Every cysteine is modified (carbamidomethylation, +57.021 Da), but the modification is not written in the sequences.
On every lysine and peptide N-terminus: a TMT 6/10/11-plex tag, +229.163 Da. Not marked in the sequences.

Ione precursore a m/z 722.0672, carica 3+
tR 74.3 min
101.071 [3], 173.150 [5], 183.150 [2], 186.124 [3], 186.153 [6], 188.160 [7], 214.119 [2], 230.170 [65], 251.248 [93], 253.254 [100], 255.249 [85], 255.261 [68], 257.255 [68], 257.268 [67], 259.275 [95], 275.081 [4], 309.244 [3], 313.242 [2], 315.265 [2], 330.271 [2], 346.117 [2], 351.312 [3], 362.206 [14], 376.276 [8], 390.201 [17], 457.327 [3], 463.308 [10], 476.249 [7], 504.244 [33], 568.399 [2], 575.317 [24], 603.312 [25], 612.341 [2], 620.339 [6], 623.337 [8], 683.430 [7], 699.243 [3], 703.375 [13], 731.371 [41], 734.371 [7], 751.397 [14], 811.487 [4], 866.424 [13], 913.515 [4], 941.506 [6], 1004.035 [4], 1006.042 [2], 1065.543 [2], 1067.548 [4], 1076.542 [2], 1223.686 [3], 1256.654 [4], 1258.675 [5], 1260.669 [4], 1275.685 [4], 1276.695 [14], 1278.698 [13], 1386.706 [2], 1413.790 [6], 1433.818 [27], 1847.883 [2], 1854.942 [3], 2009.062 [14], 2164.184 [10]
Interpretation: CNVQPIKDQCSK
Confidence: 99%
Theoretical neutral mass: 2163.1749 Da
Mass error: +2.3 ppm
Cleavages seen: 10 of 11
Source protein: Vitellogenin (MGAL_10B083961, A0A8B6F3S5)
Organism: Mytilus galloprovincialis
Measured neutral mass: 2163.180 Da
Residues the ladder does not order: P5-I6
Fragment matches:
* 101.07 = immonium Q
* 230.17 = intact tag
* 362.21 = a1
* 376.28 = y1
* 390.20 = b1
* 463.31 = y2
* 476.25 = a2
* 504.24 = b2
* 568.40 = int(PIK)
* 575.32 = a3
* 603.31 = b3
* 612.34 = y6^2
* 623.34 = y3
* 683.43 = int(PIKD)
* 703.38 = a4
* 731.37 = b4
* 734.37 = y4-NH3
* 751.40 = y4
* 811.49 = int(PIKDQ)
* 866.42 = y5
* 913.52 = a6
* 941.51 = b6
* 1223.69 = y6
* 1413.79 = b8
* 1433.82 = y8
* 2164.18 = parent

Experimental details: This sample is of Mytilus galloprovincialis origin. The sample: material: oocytes; multiplexed conditions: seawater control, DMSO 1.5 M, ethylene glycol 1.5 M, each cryoprotectant with flash freezing or monitored slow freezing; fraction: 6. The sample was digested using trypsin. Recorded on LTQ Orbitrap Elite.